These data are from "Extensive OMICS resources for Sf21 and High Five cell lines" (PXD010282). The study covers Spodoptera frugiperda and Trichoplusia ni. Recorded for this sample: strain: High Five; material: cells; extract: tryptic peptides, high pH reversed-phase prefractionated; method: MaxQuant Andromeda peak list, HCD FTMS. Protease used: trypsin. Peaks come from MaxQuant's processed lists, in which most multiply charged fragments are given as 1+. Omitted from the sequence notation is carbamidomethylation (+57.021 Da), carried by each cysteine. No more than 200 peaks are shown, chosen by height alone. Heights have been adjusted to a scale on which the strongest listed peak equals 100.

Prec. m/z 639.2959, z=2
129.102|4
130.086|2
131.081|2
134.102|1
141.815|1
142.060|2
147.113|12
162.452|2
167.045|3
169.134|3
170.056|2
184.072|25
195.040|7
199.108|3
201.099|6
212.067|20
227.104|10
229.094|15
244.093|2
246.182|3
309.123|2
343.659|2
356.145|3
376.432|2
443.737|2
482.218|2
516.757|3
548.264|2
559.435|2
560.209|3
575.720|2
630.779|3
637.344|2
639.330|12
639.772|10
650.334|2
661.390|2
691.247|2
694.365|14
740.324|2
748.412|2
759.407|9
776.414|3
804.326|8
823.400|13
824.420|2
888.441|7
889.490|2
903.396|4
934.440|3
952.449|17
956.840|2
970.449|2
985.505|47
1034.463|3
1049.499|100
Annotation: y1-H2O at 129.10, y1-NH3 at 130.09, y1 at 147.11, internal PE-CO at 199.11, a2 at 201.10, b2-NH3 at 212.07, internal PE at 227.10, b2 at 229.09, y2 at 246.18, b3-NH3 at 309.12, internal PEE at 356.15, precursor-NH3²⁺ at 630.78, y5 at 637.34, internal PEEGMM[+15.9949] at 691.25, y6 at 694.37, y7-CH4SO at 759.41, y7 at 823.40, y8-H2O at 934.44, y8 at 952.45, y9-CH4SO at 985.51, y9 at 1049.50
Proposed sequence: NNPEEGMM[+15.9949]LVK, 0.55; NNPEEGM[+15.9949]MLVK, 0.45
The peaks do not settle the modification site.
Neutral mass: 1276.577 Da